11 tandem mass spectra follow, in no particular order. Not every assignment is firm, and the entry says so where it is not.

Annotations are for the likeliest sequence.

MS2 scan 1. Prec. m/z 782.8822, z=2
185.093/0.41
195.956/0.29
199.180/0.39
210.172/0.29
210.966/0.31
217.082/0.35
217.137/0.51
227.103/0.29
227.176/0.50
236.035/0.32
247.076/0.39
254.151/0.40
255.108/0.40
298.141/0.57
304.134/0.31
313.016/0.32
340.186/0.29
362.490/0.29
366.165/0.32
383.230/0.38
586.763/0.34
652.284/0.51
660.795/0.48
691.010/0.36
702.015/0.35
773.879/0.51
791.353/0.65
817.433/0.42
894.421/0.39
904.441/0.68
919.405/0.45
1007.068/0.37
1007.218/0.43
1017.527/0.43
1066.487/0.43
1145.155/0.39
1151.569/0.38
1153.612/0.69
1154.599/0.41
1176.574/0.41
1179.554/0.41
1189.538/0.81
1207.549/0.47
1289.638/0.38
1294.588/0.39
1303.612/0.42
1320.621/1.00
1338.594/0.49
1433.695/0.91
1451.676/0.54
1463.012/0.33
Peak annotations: -
Call: unknown

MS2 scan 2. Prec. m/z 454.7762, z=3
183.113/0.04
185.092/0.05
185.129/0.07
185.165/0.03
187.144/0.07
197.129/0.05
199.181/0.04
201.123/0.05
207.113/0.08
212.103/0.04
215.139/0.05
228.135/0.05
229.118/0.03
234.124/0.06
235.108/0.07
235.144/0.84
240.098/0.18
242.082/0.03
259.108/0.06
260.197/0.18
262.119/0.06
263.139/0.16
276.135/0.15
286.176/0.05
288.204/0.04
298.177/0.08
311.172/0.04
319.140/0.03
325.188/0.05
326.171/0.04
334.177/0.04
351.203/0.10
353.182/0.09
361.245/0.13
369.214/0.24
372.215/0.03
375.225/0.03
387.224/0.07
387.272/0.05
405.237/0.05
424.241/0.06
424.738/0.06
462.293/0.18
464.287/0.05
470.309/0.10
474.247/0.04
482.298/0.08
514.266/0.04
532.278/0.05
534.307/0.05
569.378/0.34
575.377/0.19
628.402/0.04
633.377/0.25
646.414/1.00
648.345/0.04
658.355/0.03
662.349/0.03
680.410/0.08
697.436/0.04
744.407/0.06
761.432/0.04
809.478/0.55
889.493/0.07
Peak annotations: -
Call: unassigned

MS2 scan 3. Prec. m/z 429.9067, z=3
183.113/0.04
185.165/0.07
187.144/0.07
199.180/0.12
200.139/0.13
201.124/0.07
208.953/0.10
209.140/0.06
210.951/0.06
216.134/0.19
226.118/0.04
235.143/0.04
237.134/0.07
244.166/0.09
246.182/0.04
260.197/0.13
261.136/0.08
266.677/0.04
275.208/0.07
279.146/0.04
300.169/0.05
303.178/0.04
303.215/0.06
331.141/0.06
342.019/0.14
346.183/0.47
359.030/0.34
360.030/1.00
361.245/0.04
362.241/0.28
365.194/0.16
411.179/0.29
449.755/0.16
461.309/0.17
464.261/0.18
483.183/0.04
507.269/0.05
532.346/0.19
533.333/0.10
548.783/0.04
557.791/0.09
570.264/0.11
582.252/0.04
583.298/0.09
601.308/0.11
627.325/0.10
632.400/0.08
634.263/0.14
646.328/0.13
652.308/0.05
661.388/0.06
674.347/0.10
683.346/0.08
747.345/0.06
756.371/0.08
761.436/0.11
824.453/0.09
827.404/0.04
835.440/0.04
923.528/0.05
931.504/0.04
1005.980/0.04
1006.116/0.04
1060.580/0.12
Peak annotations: -
Call: no peptide assigned

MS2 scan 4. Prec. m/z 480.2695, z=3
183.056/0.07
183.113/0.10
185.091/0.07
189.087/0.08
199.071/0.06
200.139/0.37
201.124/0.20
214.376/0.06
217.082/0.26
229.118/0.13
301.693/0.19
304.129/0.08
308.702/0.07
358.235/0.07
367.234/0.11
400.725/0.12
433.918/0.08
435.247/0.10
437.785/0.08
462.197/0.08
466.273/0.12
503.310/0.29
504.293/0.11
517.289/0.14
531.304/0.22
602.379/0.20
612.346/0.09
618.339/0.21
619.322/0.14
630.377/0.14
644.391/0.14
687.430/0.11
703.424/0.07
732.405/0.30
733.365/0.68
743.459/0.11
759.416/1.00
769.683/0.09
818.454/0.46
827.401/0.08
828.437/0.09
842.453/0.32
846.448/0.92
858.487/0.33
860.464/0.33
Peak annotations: -
Call: no confident match

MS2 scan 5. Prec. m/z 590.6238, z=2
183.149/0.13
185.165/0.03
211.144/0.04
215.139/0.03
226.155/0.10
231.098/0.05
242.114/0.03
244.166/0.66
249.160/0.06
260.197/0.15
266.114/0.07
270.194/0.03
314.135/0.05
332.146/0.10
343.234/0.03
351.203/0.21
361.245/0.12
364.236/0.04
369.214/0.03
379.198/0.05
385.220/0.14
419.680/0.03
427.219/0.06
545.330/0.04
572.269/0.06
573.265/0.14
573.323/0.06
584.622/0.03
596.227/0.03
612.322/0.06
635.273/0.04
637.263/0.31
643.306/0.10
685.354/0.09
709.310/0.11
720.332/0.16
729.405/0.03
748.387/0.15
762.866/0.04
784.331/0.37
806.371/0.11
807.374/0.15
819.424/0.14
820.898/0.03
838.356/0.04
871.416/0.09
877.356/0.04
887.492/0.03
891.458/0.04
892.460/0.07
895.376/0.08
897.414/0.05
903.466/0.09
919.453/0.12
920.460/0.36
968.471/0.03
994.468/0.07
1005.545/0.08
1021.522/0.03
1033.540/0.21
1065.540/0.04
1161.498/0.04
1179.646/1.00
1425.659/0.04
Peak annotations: -
Call: no reliable match

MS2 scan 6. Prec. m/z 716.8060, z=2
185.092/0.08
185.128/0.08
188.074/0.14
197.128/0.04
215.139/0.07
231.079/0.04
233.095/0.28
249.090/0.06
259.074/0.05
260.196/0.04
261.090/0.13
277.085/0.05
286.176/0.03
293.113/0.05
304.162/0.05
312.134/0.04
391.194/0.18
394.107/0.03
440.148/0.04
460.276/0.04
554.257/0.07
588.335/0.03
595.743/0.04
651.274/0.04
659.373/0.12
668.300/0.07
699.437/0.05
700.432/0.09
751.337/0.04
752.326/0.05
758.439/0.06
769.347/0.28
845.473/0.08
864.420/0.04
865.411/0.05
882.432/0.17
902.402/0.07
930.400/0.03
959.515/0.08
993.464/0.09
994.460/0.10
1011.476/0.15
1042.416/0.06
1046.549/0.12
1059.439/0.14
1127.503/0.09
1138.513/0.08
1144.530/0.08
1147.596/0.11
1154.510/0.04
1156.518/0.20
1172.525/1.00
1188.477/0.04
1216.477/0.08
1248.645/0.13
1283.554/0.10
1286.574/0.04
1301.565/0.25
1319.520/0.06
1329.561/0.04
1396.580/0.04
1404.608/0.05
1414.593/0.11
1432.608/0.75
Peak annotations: -
Call: unassigned

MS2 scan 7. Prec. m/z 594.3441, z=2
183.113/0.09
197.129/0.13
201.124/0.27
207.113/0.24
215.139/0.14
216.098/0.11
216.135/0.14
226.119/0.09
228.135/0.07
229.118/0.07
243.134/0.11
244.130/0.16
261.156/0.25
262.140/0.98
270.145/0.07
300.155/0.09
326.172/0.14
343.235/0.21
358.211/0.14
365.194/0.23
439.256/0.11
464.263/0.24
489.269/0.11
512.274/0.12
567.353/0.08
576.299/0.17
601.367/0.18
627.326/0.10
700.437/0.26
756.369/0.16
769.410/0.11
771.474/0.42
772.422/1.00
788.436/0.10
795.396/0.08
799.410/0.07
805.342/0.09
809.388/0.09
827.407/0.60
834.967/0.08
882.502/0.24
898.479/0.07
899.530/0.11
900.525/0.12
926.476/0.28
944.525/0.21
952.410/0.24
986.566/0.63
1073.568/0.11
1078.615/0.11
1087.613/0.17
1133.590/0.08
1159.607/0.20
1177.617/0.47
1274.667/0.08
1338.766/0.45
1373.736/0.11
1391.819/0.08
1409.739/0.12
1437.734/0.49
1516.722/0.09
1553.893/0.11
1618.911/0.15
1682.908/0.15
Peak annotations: -
Call: not identified

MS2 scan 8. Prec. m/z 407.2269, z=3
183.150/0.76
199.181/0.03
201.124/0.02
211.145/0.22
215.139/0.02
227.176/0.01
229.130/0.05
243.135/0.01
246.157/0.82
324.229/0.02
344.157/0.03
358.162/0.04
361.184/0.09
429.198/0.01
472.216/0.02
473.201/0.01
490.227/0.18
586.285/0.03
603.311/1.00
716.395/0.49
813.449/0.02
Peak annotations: -
Call: unassigned

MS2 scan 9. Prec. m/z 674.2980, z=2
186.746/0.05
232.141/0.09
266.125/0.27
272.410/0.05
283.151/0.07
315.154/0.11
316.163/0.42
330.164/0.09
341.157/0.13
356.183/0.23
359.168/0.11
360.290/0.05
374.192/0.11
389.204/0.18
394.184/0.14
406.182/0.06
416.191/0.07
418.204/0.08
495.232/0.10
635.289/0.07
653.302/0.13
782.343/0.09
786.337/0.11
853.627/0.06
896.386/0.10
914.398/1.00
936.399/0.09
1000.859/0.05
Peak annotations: -
Call: none found

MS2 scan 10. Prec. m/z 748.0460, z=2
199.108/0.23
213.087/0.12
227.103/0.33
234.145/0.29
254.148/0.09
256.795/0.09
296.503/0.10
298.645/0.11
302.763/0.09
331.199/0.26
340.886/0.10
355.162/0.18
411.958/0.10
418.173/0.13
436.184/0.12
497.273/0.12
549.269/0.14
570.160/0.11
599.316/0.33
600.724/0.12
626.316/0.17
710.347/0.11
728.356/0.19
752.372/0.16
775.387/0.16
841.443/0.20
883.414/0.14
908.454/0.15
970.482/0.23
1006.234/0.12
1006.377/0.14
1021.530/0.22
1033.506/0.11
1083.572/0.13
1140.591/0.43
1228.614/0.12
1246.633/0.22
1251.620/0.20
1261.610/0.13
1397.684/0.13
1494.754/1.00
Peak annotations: -
Call: not identified

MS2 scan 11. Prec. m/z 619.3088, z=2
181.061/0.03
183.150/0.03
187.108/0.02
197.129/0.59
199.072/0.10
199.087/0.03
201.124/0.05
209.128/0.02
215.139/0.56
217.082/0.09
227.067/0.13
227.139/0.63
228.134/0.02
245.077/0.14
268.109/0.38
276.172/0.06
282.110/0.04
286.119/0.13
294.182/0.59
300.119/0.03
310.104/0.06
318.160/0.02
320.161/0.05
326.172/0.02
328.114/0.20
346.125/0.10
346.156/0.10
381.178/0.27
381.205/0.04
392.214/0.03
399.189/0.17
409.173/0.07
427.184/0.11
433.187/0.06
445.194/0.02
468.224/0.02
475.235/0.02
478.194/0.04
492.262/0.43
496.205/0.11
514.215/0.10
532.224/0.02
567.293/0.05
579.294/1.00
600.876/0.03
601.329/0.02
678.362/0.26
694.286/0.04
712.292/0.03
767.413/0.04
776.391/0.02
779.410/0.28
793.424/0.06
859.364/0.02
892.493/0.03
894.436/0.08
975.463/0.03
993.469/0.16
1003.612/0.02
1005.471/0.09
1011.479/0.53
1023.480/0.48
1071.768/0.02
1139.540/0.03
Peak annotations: -
Call: no confident match

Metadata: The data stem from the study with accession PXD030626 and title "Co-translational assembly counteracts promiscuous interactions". The sample was taken from Saccharomyces cerevisiae. Protease: trypsin. Analysis was carried out on Orbitrap Fusion Lumos. Peaks come from MaxQuant's processed lists, in which most multiply charged fragments are given as 1+.